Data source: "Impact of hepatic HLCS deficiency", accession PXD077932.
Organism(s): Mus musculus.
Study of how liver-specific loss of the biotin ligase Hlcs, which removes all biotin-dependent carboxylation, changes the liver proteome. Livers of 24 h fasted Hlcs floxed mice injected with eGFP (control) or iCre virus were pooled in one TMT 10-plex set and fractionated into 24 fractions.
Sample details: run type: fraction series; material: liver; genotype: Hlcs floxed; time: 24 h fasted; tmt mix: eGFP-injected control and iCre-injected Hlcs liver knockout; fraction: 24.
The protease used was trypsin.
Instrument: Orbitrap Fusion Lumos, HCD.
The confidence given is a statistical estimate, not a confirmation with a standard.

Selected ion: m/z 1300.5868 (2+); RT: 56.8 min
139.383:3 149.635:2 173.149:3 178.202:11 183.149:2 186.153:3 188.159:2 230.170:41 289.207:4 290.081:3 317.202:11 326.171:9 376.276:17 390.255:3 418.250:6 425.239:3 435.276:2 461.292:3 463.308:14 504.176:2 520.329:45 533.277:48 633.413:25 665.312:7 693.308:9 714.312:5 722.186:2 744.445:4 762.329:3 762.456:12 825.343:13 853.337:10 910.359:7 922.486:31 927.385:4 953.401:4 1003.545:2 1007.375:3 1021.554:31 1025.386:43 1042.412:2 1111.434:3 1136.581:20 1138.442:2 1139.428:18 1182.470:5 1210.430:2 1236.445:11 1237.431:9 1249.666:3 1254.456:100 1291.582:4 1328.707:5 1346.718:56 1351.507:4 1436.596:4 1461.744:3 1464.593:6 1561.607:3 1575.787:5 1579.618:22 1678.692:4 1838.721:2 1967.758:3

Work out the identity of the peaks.
230.17  cleaved tag
289.21  a1
290.08  int. C(cam)E
317.20  b1
326.17  int. DPI
376.28  y1
390.26  a2
418.25  b2
425.24  int. PIDV
463.31  y2
504.18  int. DVC(cam)E
520.33  y3
533.28  b3
633.41  y4
665.31  a4
693.31  b4
714.31  int. PIDVC(cam)E
744.45  y5-H2O
762.46  y5
825.34  a5
853.34  b5
910.36  b6
922.49  y6
1003.55  y7-H2O
1007.38  b7-H2O
1021.55  y7
1025.39  b7
1111.43  a8
1136.58  y8
1139.43  b8
1236.45  b9-H2O
1237.43  b9-NH3
1249.67  y9
1254.46  b9
1291.58  parent-H2O^2
1328.71  y10-H2O
1346.72  y10
1351.51  b10
1436.60  a11
1461.74  y11
1464.59  b11
1561.61  b12-H2O
1575.79  y12
1579.62  b12
1678.69  b13
1838.72  b14
1967.76  b15

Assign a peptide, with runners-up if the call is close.
(tmt)-STDC(cam)C(cam)GDNDPIDVC(cam)EIGSK(tmt), probability 99%

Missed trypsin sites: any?
Missed cleavages: none.

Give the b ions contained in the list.
b1, b2, b3, b4, b5, b6, b7, b8, b9, b10, b11, b12, b13, b14 and b15.

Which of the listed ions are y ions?
y1, y2, y3, y4, y5, y6, y7, y8, y9, y10, y11 and y12.

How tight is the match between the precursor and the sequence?
Error in ppm: -0.6 (calculated m/z 1300.5876).